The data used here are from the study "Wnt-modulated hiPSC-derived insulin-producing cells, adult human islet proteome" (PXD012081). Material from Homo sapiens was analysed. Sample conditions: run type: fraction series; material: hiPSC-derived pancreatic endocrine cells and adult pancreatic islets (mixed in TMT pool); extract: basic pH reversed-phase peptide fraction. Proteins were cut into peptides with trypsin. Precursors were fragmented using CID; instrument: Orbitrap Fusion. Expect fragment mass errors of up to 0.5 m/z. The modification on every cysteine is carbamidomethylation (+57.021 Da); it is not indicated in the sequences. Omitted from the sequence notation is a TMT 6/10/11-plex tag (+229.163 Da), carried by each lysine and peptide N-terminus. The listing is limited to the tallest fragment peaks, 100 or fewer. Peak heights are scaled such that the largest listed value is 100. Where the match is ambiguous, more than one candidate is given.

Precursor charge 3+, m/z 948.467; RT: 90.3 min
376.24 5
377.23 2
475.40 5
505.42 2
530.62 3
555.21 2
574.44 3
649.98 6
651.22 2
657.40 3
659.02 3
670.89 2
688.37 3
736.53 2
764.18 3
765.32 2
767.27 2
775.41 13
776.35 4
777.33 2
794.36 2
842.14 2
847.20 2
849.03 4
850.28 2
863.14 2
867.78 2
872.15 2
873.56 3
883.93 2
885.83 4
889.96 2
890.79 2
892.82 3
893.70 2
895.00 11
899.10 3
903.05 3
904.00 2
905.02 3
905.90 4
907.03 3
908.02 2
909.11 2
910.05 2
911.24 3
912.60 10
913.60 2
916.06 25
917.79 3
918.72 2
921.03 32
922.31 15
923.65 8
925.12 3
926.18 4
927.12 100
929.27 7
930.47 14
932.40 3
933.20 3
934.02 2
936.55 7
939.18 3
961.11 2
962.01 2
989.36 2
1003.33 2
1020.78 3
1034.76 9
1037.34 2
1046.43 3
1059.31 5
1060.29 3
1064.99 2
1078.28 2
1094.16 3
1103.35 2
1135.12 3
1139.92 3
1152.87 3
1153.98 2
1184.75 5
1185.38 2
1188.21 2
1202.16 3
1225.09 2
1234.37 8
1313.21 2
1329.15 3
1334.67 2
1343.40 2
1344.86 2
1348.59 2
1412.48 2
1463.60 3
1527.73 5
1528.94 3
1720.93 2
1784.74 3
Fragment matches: 376.24 [y1 +K] | 475.40 [y2 +V] | 574.44 [y3 +V] | 688.37 [y4 +N] | 775.41 [y5 +S] | 922.31 [y6 +F] | 895.00 [y14++] | 911.24 [b5] | 657.40 [b10++] | 1412.48 [b11 +V] | 1527.73 [b12 +D] | 1784.74 [b14 +QE] | 892.82 [b14++] | 1034.76 [b16++ +HF] | 776.35 [y5 M+1]
Proposed peptides:
1. FCNIM[Oxidation]GSSNGVDQEHFSNVVK	0.99
Theoretical neutral mass: 2842.3784 Da
Share of listed intensity explained: 18%
Bond coverage: 12 of 20